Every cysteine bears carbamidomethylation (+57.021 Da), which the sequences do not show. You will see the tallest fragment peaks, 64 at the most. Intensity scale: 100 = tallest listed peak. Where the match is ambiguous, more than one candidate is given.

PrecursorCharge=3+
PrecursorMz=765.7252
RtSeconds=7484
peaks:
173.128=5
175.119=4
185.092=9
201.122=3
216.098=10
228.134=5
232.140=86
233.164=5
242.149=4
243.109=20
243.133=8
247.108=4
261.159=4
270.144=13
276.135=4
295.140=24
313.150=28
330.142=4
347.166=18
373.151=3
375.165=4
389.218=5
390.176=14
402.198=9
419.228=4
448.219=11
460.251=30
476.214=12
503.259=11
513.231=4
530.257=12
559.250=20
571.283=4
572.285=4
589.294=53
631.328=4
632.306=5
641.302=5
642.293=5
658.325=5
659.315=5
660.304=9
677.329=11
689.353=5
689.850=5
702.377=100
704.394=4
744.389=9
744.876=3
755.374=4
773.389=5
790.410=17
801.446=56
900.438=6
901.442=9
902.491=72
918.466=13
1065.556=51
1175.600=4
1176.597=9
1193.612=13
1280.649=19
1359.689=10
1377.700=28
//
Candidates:
#1 SSINQFLQPSQYTVIELDGR (99%)
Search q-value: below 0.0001 | Species: Chlamydomonas reinhardtii | Precursor neutral mass: 2294.154 Da | Residues whose order the peaks leave open: S1-N4
Assignments: internal SI-CO 173.128, y1 175.119, internal PS 185.092, internal SI 201.122, internal SQ 216.098, internal IN 228.134, y2 232.140, internal FL-CO 233.164, internal LQ 242.149, internal NQ 243.109, internal IE 243.133, internal FL 261.159, b3-H2O 270.144, internal QF 276.135, internal QPS-H2O 295.140, internal QPS 313.150, y3-NH3 330.142, y3 347.166, internal QFL 389.218, internal NQF 390.176, b4 402.198, y4 460.251, internal PSQY 476.214, internal INQF 503.259, b5-NH3 513.231, b5 530.257, y5-H2O 571.283, y5 589.294, b6-H2O 659.315, b6-NH3 660.304, b6 677.329, y12++ 689.353, y12++ iso1 689.850, y6 702.377, y13-NH3++ 744.876, b7-NH3 773.389, b7 790.410, y7 801.446, b8-NH3 901.442, y8 902.491, b8 918.466, y9 1065.556, y10-H2O 1175.600, y10-NH3 1176.597, y10 1193.612, y11 1280.649, y12-H2O 1359.689, y12 1377.700

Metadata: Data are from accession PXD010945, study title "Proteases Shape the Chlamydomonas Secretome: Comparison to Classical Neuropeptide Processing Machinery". Origin (species): Chlamydomonas reinhardtii. Sample details: material: soluble secretome of mating gametes; extract: SDS-PAGE gel slice, tryptic digest. The digesting enzyme was trypsin. The mass spectrometer used for acquisition was Orbitrap Fusion.